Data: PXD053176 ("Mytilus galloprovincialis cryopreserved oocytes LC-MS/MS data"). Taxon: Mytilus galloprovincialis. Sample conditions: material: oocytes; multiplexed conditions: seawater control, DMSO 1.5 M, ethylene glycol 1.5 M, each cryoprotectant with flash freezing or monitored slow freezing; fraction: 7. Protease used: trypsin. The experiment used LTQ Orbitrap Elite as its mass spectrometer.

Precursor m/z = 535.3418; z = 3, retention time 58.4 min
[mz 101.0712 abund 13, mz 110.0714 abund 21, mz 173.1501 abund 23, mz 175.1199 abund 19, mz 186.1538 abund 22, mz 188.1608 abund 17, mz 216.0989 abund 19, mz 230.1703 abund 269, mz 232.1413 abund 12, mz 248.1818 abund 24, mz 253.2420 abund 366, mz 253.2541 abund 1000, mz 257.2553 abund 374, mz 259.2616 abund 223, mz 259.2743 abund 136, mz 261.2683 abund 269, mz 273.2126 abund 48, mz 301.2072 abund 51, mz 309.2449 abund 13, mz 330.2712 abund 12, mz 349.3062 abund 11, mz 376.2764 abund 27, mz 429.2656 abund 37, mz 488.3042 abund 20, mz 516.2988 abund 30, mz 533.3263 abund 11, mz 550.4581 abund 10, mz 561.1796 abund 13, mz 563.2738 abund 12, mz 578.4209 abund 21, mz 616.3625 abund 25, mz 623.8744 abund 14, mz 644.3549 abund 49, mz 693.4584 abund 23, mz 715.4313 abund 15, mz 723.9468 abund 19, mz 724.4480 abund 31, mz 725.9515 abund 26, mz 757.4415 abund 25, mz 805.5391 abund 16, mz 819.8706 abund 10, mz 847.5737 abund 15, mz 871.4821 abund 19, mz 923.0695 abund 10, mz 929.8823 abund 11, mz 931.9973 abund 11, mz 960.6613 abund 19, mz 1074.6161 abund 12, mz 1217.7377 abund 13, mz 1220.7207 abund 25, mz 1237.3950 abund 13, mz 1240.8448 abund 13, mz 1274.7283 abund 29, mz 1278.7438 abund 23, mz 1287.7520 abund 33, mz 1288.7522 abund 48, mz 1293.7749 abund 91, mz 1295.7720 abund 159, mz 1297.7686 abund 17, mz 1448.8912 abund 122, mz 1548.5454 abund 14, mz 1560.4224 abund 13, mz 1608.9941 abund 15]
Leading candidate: [+229.1629]-AQSQLNK[+229.1629]K[+229.1629]
ID confidence: 90%
Modified residues: a TMT 6/10/11-plex tag on the N-terminus, a TMT 6/10/11-plex tag on K7 and a TMT 6/10/11-plex tag on K8
Formula: C62[13C]12H129N16[15N]3O19
Calculated mass: 1603.0026 Da
Error: +0.6 ppm
Backbone bonds with an ion: 7 of 7
Protein match: DNA topoisomerase 2 (MGAL_10B066694, A0A8B6FY98)
Protein's organism: Mytilus galloprovincialis
Precursor neutral mass: 1603.004 Da
Stretches of unproven order: none
Peaks accounted for:
* 376.2764 = y1
* 847.5737 = y3
* 960.6613 = y4
* 301.2072 = b1
* 429.2656 = b2
* 516.2988 = b3
* 644.3549 = b4
* 757.4415 = b5
* 871.4821 = b6
* 273.2126 = a1
* 488.3042 = a3
* 616.3625 = a4
* 101.0712 = imm(Q)
* 230.1703 = cleaved tag